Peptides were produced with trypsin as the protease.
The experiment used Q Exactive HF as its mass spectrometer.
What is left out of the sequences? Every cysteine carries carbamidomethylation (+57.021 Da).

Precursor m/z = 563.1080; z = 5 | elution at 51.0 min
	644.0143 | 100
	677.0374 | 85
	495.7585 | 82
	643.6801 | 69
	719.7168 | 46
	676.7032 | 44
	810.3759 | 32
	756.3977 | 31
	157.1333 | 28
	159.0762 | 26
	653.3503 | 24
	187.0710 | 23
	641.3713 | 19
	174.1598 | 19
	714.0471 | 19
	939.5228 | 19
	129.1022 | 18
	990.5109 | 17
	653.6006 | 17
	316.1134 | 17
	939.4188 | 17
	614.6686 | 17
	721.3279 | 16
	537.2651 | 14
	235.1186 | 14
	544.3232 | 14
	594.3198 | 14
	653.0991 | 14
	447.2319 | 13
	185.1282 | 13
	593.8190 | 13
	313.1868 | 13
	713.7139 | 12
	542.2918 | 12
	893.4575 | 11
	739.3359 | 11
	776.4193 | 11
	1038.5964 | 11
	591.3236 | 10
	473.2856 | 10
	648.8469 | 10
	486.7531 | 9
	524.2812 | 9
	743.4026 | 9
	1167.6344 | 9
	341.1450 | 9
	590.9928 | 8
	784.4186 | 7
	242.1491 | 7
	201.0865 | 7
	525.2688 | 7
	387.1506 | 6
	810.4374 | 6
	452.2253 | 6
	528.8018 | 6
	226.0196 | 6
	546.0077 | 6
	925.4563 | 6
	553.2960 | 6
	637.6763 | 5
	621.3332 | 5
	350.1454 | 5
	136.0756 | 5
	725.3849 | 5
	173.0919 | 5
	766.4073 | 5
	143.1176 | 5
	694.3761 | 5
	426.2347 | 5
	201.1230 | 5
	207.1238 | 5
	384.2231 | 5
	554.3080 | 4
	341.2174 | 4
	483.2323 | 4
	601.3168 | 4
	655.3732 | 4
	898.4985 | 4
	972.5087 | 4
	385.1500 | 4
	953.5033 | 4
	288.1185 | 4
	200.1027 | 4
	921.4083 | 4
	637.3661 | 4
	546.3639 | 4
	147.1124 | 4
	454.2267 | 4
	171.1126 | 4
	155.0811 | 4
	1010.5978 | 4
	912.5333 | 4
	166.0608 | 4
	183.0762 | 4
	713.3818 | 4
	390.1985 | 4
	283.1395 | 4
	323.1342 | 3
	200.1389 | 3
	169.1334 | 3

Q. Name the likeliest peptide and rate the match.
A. ALQATGLEVSAIRDVTPVPHN(+0.98)GSRPPK
Match confidence: confident, 99%

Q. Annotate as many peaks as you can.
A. y18^3 13C at 644.0143 | y19^3 13C at 677.0374 | y9^2 at 495.7585 | y18^3 at 643.6801 | y20^3 at 719.7168 | y19^3 at 676.7032 | y7 at 756.3977 | a2 at 157.1333 | internal TG at 159.0762 | y6 at 641.3713 | y1-18 at 129.1022 | y9 at 990.5109 | y17^3 at 614.6686 | internal PH at 235.1186 | y11^2 13C at 594.3198 | y8^2 at 447.2319 | b2 at 185.1282 | y11^2 at 593.8190 | b3 at 313.1868 | b6 at 542.2918 | y8 at 893.4575 | y22^3 at 776.4193 | y16^3 13C at 591.3236 | y9-18^2 at 486.7531 | b6-18 at 524.2812 | y16^3 at 590.9928 | b8 at 784.4186 | internal LQ at 242.1491 | b6-17 at 525.2688 | y15^3 at 553.2960 | internal PHN(+0.98) at 350.1454 | internal AT at 173.0919 | b8-18 at 766.4073 | internal VT at 201.1230 | internal PH-28 at 207.1238 | b4 at 384.2231 | y3 at 341.2174 | b7 at 655.3732 | internal QA at 200.1027 | b7-18 at 637.3661 | y1 at 147.1124 | y3^2 at 171.1126 | internal AT-18 at 155.0811 | b14^2 at 713.3818

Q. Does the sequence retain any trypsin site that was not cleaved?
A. Number missed: 1, directly after R13.

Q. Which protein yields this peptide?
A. Small ribosomal subunit protein uS11 (rpsK, Q88XW1, Lactiplantibacillus plantarum), residues 99 to 125 (not unique: other genes encoding it, 1).

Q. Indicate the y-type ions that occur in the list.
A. y1, y3, y6, y7, y8, y9, y11, y15, y16, y17, y18, y19, y20 and y22.

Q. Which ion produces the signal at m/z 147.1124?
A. Identity of m/z 147.1124: y1 - the last residue (K), charge 1+.